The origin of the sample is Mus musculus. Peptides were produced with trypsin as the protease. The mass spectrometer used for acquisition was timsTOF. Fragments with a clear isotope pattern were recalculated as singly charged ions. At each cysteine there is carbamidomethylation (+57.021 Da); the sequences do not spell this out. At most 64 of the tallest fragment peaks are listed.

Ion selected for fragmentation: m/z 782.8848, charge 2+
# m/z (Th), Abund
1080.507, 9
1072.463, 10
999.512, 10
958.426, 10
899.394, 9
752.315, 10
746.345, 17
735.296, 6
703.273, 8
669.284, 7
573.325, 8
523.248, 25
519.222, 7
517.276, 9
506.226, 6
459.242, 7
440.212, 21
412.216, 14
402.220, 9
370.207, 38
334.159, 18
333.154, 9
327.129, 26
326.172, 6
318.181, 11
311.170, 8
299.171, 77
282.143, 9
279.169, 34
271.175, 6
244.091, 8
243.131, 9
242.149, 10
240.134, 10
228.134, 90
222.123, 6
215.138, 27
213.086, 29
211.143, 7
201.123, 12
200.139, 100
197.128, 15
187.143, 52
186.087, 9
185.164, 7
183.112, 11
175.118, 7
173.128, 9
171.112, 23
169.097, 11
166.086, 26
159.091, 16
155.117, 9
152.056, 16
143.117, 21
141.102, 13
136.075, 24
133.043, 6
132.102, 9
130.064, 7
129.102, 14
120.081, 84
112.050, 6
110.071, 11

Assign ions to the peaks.
166.086 [y1]; 279.169 [y2]; 228.134 [b2]; 299.171 [b3]; 370.207 [b4]; 517.276 [b5]; 746.345 [b8]; 958.426 [b10]; 1072.463 [b11]; 282.143 [b3-17]; 200.139 [a2]; 271.175 [a3]; 187.143 [internal-IT-28]; 197.128 [internal-IT-18]; 213.086 [internal-DP]; 215.138 [internal-IT]; 327.129 [internal-PDN]; 333.154 [internal-AFGG]; 440.212 [internal-PDNI]; 120.081 [imm(F)]

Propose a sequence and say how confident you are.
- NIAAFGGDPDNITIF (prob. 99%)

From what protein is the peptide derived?
Bile salt-activated lipase (Cel, Q64285), residues 197 to 211.

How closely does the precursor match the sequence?
The calculated m/z equals 782.8857; accordingly, the error equals -1.2 ppm.

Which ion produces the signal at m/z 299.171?
mz=299.171; ion=b3; description=the first 3 residues (NIA), charge 1+

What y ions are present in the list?
y1 and y2.